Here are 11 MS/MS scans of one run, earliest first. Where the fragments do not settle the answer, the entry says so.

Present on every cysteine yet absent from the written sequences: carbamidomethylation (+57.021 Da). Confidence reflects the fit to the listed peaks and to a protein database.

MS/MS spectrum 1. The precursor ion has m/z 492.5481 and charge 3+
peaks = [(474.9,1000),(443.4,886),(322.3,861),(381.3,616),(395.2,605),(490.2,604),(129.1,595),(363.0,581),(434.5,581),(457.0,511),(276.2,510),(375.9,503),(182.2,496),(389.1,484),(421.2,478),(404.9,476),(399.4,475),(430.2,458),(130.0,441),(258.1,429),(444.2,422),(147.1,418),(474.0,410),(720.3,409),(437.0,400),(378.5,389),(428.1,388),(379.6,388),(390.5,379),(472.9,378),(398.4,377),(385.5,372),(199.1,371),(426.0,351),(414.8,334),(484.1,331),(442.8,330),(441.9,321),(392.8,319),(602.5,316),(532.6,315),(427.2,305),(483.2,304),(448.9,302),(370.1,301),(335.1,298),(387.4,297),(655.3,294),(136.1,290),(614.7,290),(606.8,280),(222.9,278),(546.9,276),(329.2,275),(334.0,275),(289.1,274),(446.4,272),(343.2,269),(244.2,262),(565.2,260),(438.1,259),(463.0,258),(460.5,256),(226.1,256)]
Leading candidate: SS[Phospho]EDKEETTIEK [0.50]; or S[Phospho]SEDKEETTIEK [0.45]
The peaks do not settle the modification site.
Matched peaks, taking the likeliest candidate:
mz,ion
129.1,y1-H2O
147.1,y1
276.2,y2
378.5,b6^2+
389.1,y3
490.2,y4
546.9,y9^2+
720.3,y6

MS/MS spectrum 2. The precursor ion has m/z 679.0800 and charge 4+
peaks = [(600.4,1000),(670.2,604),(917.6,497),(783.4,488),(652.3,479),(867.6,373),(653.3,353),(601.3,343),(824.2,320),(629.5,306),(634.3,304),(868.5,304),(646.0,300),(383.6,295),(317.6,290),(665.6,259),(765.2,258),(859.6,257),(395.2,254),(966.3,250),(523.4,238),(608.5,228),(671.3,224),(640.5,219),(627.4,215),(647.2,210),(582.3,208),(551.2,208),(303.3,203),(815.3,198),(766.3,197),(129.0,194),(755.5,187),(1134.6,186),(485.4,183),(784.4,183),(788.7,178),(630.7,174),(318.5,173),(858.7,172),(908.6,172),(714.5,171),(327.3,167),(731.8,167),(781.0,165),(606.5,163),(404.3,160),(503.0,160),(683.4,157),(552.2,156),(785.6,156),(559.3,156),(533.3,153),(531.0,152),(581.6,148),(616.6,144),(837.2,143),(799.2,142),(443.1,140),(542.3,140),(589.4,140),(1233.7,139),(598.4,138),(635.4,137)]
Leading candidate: HSGISSTLVSANNDNNSPHT[Phospho]PVTRK [0.85]; or HSGISSTLVSANNDNNS[Phospho]PHTPVTRK [0.10]
The peaks do not settle the modification site.
Matched peaks, taking the likeliest candidate:
mz,ion
129.0,y1-H2O
303.3,y2
395.2,b4
404.3,y3
485.4,b10^2+ or y4-H2O
551.2,b6-H2O
582.3,y5-H2O or y15^3+
600.4,y5
601.3,y5 iso1
652.3,b7-H2O
670.2,b7
671.3,b7 iso1
683.4,y6-H3PO4 or b14-H2O^2+
783.4,b8
784.4,b8 iso1
824.2,y15-H3PO4^2+ or b24-H3PO4^3+
859.6,y24^3+
867.6,y16-H3PO4^2+
917.6,y8-H3PO4
966.3,y17^2+

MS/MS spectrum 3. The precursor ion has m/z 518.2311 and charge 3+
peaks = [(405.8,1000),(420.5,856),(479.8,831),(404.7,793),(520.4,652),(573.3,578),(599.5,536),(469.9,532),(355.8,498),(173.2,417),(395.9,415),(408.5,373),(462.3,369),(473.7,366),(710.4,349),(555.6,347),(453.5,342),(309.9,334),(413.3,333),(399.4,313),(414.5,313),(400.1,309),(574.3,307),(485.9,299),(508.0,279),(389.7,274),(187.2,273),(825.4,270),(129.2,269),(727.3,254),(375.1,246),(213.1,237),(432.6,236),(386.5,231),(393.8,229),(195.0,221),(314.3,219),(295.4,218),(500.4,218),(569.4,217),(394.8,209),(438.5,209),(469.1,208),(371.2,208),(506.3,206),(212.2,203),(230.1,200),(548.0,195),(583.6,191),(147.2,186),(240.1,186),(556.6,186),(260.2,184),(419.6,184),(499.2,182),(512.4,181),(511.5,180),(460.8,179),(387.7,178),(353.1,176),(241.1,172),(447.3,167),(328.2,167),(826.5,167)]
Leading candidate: QESATLDHES[Phospho]ISR [0.75]; or QESATLDHESIS[Phospho]R [0.25]
The peaks do not settle the modification site.
Matched peaks, taking the likeliest candidate:
mz,ion
230.1,a2
240.1,b2-H2O
328.2,b3-NH3
355.8,y6-H3PO4^2+
375.1,y3
404.7,y6^2+
413.3,y7-H3PO4^2+
462.3,y7^2+
485.9,prec-H3PO4^3+
499.2,b5-H2O
506.3,b9^2+
512.4,prec-H2O^3+
520.4,y9-H3PO4^2+
569.4,y9^2+
573.3,y5-H3PO4
599.5,y11-H3PO4^2+
825.4,y7-H3PO4
826.5,y7-H3PO4 iso1

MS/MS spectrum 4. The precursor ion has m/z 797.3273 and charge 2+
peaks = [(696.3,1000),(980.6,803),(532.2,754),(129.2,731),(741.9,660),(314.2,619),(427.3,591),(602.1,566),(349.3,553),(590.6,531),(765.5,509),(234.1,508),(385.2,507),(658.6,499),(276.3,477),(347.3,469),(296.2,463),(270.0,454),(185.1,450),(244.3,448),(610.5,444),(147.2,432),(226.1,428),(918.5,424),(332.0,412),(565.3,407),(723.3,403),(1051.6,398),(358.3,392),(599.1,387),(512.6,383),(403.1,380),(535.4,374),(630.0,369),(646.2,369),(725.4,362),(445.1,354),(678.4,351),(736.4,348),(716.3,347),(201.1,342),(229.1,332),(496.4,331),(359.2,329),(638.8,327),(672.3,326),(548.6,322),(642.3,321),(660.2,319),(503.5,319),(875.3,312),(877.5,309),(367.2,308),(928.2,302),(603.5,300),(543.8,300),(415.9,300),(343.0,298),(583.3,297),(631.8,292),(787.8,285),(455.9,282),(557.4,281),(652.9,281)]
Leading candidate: IDDTASQS[Phospho]PSYDSK [0.95]
Matched peaks:
mz,ion
147.2,y1
201.1,a2
229.1,b2
234.1,y2
349.3,y3
445.1,b4
496.4,y8^2+
599.1,y5
696.3,y6
1051.6,y10-H3PO4

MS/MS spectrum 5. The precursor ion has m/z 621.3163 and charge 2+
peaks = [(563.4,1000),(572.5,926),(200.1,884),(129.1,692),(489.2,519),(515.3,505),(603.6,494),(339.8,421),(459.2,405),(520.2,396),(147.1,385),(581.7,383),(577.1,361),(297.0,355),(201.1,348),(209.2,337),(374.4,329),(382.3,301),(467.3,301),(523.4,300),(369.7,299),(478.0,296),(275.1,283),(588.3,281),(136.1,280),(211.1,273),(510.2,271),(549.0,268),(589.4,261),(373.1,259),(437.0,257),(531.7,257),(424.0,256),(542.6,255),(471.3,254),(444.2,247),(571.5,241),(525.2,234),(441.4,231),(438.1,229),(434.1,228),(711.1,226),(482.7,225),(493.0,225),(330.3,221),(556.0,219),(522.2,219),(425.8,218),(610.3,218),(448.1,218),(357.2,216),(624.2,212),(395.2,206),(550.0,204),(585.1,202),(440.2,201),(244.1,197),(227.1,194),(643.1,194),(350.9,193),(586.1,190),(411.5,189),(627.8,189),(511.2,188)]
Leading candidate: NIS[Phospho]SGDVTLKK [0.75]; or NISS[Phospho]GDVTLKK [0.25]
The peaks do not settle the modification site.
Matched peaks, taking the likeliest candidate:
mz,ion
147.1,y1
200.1,a2
211.1,b2-NH3
275.1,y2
297.0,b3-H3PO4
395.2,b3
471.3,y4-H2O
489.2,y4
515.3,y10-H3PO4^2+
572.5,prec-H3PO4^2+
588.3,y5

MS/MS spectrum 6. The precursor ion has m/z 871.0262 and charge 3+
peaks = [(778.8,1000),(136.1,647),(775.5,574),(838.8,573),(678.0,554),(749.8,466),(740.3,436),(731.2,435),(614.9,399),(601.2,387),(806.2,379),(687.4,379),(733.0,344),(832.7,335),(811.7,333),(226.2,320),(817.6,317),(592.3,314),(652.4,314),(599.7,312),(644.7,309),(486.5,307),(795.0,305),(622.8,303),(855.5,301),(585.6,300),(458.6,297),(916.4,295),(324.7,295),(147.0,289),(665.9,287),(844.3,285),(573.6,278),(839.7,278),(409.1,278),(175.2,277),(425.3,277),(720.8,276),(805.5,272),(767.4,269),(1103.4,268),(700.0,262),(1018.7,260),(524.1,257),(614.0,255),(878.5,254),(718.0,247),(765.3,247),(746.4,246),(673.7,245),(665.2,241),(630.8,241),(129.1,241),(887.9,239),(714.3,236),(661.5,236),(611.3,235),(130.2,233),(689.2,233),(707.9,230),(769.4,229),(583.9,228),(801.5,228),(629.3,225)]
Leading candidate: RPVAS[Phospho]SAGS[Phospho]ENNDHLDDM[Oxidation]NHLR [0.45]; or RPVASS[Phospho]AGS[Phospho]ENNDHLDDM[Oxidation]NHLR [0.25]; or RPVAS[Phospho]S[Phospho]AGSENNDHLDDM[Oxidation]NHLR [0.15]
The peaks do not settle the modification site.
Matched peaks, taking the likeliest candidate:
mz,ion
129.1,a1
175.2,y1
226.2,a2
425.3,y3
583.9,y9^2+
665.9,b12^2+
714.3,b13-H2O^2+
746.4,y12-H2O^2+
775.5,b20^3+
801.5,y6
838.8,prec-H3PO4^3+
916.4,y7

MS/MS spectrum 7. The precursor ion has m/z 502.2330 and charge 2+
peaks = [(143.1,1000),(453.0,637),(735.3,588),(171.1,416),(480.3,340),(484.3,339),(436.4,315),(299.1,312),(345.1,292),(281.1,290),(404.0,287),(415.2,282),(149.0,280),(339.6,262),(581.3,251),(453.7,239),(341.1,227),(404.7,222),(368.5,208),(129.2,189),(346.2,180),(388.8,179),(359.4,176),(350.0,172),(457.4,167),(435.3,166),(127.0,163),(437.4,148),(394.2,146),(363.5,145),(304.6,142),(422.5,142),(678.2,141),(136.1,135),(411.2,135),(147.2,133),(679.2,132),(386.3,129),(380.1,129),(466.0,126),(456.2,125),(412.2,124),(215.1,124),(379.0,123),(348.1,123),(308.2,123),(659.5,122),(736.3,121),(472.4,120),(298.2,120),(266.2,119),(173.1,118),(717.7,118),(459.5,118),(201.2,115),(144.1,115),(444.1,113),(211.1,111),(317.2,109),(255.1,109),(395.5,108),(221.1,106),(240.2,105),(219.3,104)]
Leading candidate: GIGPTYST[Phospho]K [0.55]; or GIGPTYS[Phospho]TK [0.40]
The peaks do not settle the modification site.
Matched peaks, taking the likeliest candidate:
mz,ion
136.1,immonium Y
143.1,a2
147.2,y1
171.1,b2
317.2,y3-H3PO4
415.2,y3
453.0,prec-H3PO4^2+
480.3,y4-H3PO4
581.3,y5-H3PO4
678.2,y6-H3PO4
735.3,y7-H3PO4
736.3,y7-H3PO4 iso1

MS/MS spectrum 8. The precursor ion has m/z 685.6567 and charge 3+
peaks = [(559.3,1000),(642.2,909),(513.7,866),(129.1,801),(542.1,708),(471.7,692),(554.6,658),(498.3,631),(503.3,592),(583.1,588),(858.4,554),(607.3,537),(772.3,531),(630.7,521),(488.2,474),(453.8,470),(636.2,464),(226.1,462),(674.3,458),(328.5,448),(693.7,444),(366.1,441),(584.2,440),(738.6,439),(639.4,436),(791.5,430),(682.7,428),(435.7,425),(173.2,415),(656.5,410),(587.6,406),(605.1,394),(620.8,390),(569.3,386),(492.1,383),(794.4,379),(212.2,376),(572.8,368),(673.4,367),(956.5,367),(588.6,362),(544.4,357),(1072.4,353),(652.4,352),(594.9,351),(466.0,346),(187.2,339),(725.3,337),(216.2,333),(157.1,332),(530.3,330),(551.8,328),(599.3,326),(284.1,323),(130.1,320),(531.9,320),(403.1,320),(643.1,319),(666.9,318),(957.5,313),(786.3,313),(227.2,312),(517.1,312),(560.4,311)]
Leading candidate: KM[Oxidation]PVSNVIDVSET[Phospho]PEGEK [0.80]; or KM[Oxidation]PVSNVIDVS[Phospho]ETPEGEK [0.05]
The peaks do not settle the modification site.
Matched peaks, taking the likeliest candidate:
mz,ion
559.3,y5 or b5
673.4,b6
772.3,b7
858.4,y8-H3PO4
956.5,y8

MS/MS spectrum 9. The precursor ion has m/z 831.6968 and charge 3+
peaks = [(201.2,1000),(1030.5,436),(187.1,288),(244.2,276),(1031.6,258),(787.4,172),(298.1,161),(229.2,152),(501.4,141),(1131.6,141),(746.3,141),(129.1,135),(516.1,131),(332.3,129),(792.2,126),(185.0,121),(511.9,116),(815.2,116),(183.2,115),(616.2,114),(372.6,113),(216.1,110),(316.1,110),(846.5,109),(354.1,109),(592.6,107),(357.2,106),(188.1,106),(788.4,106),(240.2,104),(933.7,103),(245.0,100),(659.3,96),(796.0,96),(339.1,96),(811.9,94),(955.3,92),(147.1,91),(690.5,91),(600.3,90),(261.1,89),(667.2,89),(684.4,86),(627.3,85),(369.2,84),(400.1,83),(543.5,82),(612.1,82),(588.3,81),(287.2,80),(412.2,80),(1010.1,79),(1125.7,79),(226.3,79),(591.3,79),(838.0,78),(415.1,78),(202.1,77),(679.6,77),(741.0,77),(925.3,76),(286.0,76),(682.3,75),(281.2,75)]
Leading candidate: DISANTTTS[Phospho]FDETPSTEDEKPK [0.35]; or DISANT[Phospho]TTSFDETPSTEDEKPK [0.20]; or DIS[Phospho]ANTTTSFDETPSTEDEKPK [0.10]; or DISANTTTSFDET[Phospho]PSTEDEKPK [0.10]; or something else [0.25]
The peaks do not settle the modification site.
Matched peaks, taking the likeliest candidate:
mz,ion
129.1,y1-H2O
147.1,y1
201.2,a2
226.3,y2-H2O
229.2,b2
244.2,y2
298.1,b3-H2O
316.1,b3
369.2,b4-H2O
501.4,y4
616.2,y5
679.6,y12-H2O^2+
787.4,b8-NH3
788.4,b8-NH3 iso1
846.5,y7
933.7,y8
1030.5,y9
1031.6,y9 iso1
1131.6,y10

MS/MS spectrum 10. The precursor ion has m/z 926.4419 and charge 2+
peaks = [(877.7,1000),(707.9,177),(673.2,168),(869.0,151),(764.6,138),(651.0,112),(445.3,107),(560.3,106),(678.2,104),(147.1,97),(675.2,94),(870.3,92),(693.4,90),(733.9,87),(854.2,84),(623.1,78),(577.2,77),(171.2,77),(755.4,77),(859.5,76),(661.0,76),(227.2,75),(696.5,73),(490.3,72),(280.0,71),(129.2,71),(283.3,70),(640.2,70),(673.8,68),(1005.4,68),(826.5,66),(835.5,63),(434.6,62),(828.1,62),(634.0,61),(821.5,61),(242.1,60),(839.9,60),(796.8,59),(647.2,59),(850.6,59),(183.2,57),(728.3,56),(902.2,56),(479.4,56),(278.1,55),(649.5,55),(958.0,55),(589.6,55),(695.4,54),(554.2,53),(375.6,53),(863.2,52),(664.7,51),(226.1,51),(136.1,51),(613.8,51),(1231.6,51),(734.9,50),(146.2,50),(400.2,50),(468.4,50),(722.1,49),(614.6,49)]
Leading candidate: LLLS[Phospho]PASSNVDDDRNR [0.95]
Matched peaks:
mz,ion
227.2,b2
445.3,y3
479.4,a4
560.3,y4
577.2,b6-H3PO4
673.2,y12^2+
675.2,y5 or b6
707.9,y13-H3PO4^2+
764.6,y14-H3PO4^2+
870.3,y15^2+
877.7,prec-H3PO4^2+
1231.6,y11-NH3

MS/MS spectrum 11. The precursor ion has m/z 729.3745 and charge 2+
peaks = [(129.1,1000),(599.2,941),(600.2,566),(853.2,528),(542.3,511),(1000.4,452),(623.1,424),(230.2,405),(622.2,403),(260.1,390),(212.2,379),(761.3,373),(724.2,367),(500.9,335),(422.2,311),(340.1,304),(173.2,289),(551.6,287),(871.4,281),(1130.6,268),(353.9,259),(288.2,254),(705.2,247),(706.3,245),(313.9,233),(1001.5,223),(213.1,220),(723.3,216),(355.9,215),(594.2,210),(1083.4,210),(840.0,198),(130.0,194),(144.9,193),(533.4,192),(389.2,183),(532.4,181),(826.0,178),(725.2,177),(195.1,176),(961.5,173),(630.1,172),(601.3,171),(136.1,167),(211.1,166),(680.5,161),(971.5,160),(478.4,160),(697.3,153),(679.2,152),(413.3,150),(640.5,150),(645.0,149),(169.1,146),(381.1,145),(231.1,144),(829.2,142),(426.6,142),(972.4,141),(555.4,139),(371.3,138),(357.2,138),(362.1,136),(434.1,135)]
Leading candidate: TKS[Phospho]SDFLPIELK [0.60]; or TKSS[Phospho]DFLPIELK [0.40]
The peaks do not settle the modification site.
Matched peaks, taking the likeliest candidate:
mz,ion
129.1,y1-H2O
212.2,b2-H2O
230.2,b2
260.1,y2
371.3,y3-H2O
389.2,y3
599.2,y5 or b5
680.5,prec-H3PO4^2+
761.3,b7-H3PO4
971.5,b9-H3PO4
1130.6,y10-H3PO4

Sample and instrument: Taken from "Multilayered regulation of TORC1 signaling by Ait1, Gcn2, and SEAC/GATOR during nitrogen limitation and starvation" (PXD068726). This one is from Saccharomyces cerevisiae. Proteolysis was carried out with trypsin. Data acquired on Orbitrap Fusion Lumos. Fragment m/z values are accurate only to about 0.5.